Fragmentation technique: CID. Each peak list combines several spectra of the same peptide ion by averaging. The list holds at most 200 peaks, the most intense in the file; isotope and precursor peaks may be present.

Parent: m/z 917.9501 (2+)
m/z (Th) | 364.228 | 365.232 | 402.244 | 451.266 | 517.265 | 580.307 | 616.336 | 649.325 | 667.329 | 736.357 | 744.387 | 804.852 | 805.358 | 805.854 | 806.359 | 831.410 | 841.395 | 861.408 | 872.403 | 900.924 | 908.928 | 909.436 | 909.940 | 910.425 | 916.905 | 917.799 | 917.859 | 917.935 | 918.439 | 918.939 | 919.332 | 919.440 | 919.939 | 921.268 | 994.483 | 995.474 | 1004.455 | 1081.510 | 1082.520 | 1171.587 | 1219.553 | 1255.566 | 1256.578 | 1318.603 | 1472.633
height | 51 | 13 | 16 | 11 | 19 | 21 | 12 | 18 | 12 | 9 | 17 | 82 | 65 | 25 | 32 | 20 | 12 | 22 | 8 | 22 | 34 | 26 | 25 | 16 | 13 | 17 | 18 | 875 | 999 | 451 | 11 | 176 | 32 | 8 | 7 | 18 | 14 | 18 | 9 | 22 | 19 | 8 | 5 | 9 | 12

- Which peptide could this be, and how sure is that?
  LLHSESSSYSQVDLNR (firm, 99%)

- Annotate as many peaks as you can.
  precursor^2+i 918.44
precursor^2 917.94
precursor^2+2i 918.94
precursor^2+3i 919.44
y14^2 804.85
y14^2+i 805.36
b3 364.23
precursor-H2O^2 908.93
y14^2+3i 806.36
precursor-H2O^2+i 909.44
precursor-H2O^2+2i 909.94
y14^2+2i 805.85
y15^2 861.41
b5 580.31
y7 831.41
y4 517.27
b11 1219.55
y9 1081.51
b6-H2O 649.33
y6 744.39
y3 402.24
b9 1004.46
b3+i 365.23
b6 667.33
b8 841.40
y5 616.34
b4 451.27
b7-H2O 736.36
b12 1318.60
y9+i 1082.52
y11 1255.57
y8 994.48
y11+i 1256.58

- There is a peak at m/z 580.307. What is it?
  Peak m/z 580.307 -> b5: the first 5 residues (LLHSE), charge 1+.

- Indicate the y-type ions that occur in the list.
  y3, y4, y5, y6, y7, y8, y9, y11, y14 and y15.

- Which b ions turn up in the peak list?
  b3, b4, b5, b6, b8, b9, b11 and b12.